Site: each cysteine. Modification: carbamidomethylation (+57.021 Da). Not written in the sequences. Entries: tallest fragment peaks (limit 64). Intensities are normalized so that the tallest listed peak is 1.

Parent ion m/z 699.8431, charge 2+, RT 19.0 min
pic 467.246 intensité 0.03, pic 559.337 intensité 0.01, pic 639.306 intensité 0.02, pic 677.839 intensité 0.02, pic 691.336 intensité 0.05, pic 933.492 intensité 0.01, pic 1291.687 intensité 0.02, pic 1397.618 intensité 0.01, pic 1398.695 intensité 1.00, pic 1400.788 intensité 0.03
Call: YFRGDTNELQR (uncertain, 60%); or another sequence or form (uncertain, 40%)
Explained peaks: [(467.246, "b3"), (691.336, "parent-17^2")]

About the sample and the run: The material is from Arabidopsis thaliana. Digestion protease: trypsin. The instrument in this experiment was timsTOF Pro; ions were fragmented by CID.